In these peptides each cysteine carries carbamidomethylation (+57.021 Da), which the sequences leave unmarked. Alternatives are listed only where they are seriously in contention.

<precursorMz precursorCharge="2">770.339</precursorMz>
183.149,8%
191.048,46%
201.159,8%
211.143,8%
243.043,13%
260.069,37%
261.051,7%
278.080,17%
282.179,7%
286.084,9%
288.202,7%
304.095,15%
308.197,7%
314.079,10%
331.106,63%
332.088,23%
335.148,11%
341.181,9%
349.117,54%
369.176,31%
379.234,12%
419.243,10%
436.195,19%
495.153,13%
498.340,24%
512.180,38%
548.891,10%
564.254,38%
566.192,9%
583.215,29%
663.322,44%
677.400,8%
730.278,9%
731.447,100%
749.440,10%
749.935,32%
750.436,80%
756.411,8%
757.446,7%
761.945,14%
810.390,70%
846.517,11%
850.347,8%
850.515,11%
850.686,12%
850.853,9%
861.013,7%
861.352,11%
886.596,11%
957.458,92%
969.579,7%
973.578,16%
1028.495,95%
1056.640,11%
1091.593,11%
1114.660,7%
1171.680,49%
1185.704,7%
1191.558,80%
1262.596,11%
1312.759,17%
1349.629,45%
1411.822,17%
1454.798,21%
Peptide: [Carbamyl]-M[Oxidation]SAYAFFVQTCR (high, 99%)
Modified residues: carbamylation on the N-terminus and oxidation on M1 | Elemental formula: C67H98N18O20S2 | Share of listed intensity explained: 52% | Species: Homo sapiens | Residues the ladder does not order: C11-R12
Assigned peaks:
191.048: b1
260.069: b2-H2O
278.080: b2
331.106: b3-H2O
335.148: y2
349.117: b3
436.195: y3
512.180: b4
564.254: y4
583.215: b5
663.322: y5
730.278: b6
810.390: y6
957.458: y7
1028.495: y8
1191.558: y9
1262.596: y10
1349.629: y11

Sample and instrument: This one is from Homo sapiens. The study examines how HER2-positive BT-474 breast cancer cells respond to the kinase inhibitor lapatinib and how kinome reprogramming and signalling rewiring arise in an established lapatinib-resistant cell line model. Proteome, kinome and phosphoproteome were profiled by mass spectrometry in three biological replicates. Sample details: strain: BT-474; material: cultured breast cancer cells; extract: full proteome, hydrophilic strong anion exchange fractionation; fraction: 4. Digestion protease: trypsin. Fragmentation | HCD.